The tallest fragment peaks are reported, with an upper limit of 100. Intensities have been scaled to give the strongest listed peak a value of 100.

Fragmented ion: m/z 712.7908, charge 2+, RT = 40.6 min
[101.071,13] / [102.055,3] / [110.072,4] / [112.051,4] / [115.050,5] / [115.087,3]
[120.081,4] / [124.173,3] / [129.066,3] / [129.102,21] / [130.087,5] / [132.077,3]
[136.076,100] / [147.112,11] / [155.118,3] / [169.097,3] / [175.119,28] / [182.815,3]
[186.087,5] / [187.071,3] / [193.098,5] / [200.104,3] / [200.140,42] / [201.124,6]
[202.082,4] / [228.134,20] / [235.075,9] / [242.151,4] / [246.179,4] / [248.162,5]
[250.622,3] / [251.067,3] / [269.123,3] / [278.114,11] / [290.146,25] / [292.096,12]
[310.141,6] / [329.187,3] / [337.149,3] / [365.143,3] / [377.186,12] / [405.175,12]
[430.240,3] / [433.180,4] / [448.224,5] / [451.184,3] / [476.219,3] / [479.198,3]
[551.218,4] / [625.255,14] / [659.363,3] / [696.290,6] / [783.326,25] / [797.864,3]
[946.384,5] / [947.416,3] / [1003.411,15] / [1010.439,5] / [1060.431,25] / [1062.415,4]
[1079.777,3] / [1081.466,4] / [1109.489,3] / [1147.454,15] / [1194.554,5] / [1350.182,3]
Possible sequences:
1) GGYSGGYSAGYDDR: near certain
Molecular formula: C60H81N17O24
Calculated mass: 1423.5640 Da
Matched intensity: 53%
Source protein: RRM domain-containing protein (D9Q98_008622, A0A9D4TIB0)
Species: Chlorella vulgaris
Observed mass: 1423.567 Da
Residues whose order the peaks leave open: G10-Y11
What each peak is:
int AG-CO 101.071
b2 115.050
int AG 129.066
imm(Y) 136.076
y1 175.119
int SGG 202.082
b3 278.114
y2 290.146
a4 337.149
b4 365.143
y3 405.175
y5 625.255
y6 696.290
y7 783.326
y8 946.384
y9 1003.411
y10 1060.431
y11 1147.454

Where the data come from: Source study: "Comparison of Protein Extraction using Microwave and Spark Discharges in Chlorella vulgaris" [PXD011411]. In terms of species, the sample is from Chlorella vulgaris. Recorded for this sample: material: whole cells; treatment: spark discharge; extract: pellet; time: directly processed. Enzyme used for proteolysis: trypsin. The instrument in this experiment was Q Exactive; ions were fragmented by HCD.